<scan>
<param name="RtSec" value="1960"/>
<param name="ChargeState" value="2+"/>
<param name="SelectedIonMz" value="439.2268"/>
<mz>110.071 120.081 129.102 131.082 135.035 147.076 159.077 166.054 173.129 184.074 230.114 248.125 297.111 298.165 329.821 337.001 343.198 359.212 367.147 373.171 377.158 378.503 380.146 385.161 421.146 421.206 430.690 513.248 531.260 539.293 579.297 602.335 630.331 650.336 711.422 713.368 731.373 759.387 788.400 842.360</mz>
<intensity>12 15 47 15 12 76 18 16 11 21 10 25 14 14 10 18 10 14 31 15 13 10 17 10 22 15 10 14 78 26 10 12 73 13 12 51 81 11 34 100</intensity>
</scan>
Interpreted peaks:
131.08 → int. TG-CO
147.08 → y_2
159.08 → int. TG
230.11 → y_3-H2O
248.13 → y_3
359.21 → b_3
373.17 → int. GDVT
513.25 → b_5-H2O
531.26 → b_5
602.34 → a_6
630.33 → b_6
713.37 → b_7-H2O
731.37 → b_7
788.40 → b_8
Putative peptide: KMVGDVTGA - firm
Modifications: none
Molecular formula: C36H64N10O13S
Calculated monoisotopic mass: 876.4375 Da
Precursor mass error: +1.8 ppm
Cleavages seen: 5 of 8
Neutral mass: 876.439 Da

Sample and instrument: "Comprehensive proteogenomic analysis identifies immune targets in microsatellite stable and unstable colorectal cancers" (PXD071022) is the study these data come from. Sample source (organism): Homo sapiens. Conditions of this sample: material: primary tumor tissue (colon); clinical group: colorectal adenocarcinoma; extract: HLA class I peptides (W6/32 immunoprecipitation). These peptides were analyzed without prior protease digestion. Data acquired on Orbitrap Ascend.